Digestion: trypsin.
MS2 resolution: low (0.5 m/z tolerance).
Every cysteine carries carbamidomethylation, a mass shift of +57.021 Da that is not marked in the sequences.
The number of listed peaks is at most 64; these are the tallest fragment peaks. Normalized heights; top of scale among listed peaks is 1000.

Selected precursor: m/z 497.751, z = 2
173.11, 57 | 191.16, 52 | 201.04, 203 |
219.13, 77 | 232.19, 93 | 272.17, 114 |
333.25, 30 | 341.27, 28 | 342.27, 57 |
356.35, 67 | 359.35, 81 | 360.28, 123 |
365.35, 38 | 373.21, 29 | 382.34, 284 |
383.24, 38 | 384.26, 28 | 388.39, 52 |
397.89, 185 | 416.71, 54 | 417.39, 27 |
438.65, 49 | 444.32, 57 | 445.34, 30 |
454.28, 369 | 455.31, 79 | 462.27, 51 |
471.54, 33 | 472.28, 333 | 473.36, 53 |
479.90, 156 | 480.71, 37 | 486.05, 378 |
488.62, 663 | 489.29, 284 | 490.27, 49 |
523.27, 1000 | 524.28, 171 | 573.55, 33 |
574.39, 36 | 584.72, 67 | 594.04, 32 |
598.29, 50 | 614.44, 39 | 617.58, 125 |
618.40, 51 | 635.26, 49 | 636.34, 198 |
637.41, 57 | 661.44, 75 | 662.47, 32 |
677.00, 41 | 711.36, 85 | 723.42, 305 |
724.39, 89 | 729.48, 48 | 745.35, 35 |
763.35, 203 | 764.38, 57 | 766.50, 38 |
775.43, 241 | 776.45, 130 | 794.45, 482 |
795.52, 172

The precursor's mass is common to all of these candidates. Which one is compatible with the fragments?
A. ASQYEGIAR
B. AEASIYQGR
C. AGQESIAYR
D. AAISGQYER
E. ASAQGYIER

AEASIYQGR, choice B. Matched b and y fragment ions: 4 for A, 14 for B, 2 for C, 1 for D and 4 for E.

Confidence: near certain
Identified fragments:
| m/z | ion |
|---|---|
| 232.19 | y2 |
| 360.28 | y3 |
| 523.27 | y4 |
| 636.34 | y5 |
| 723.42 | y6 |
| 794.45 | y7 |
| 397.89 | y7++ |
| 462.27 | y8++ |
| 201.04 | b2 |
| 272.17 | b3 |
| 472.28 | b5 |
| 635.26 | b6 |
| 763.35 | b7 |
| 342.27 | y3-H2O |
| 341.27 | b4-H2O |
| 454.28 | b5-H2O |
| 745.35 | b7-H2O |
| 173.11 | a2 |
| 444.32 | a5 |
| 488.62 | parent-H2O++ |
| 455.31 | b5-H2O M+1 |
| 473.36 | b5 M+1 |
| 524.28 | y4 M+1 |
| 637.41 | y5 M+1 |
| 724.39 | y6 M+1 |
| 764.38 | b7 M+1 |
| 795.52 | y7 M+1 |